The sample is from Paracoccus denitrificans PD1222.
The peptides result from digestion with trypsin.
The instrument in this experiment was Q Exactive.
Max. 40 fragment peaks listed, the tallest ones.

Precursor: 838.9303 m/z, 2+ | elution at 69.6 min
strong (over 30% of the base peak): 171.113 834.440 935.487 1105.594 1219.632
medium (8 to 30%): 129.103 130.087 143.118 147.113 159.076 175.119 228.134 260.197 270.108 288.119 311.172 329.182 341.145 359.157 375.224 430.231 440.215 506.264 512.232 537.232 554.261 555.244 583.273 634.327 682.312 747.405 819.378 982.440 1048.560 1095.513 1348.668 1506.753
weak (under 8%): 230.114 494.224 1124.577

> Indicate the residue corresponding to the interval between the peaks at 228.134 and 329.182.
For a gap of 101.048, the match is threonine (T), with residue mass 101.048.

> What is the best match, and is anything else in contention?
1. VAGTENGITSLQMDIK (0.99)

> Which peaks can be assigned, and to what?
129.103 (y1-H2O) | 130.087 (y1-NH3) | 143.118 (a2) | 147.113 (y1) | 159.076 (int(GT)) | 171.113 (b2) | 228.134 (b3) | 230.114 (int(AGT)) | 260.197 (y2) | 270.108 (int(GTE-H2O)) | 288.119 (int(GTE)) | 311.172 (b4-H2O) | 329.182 (b4) | 359.157 (int(AGTE)) | 375.224 (y3) | 430.231 (int(TSLQ)) | 440.215 (b5-H2O) | 506.264 (y4) | 554.261 (b6-H2O) | 555.244 (b6-NH3) | 634.327 (y5) | 747.405 (y6) | 834.440 (y7) | 935.487 (y8) | 1105.594 (y10) | 1219.632 (y11) | 1348.668 (y12) | 1506.753 (y14)

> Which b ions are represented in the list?
b2, b3 and b4.

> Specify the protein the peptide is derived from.
Polyribonucleotide nucleotidyltransferase (pnp, A1B5P9), residues 499 to 514.

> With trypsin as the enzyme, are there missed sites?
No missed cleavages.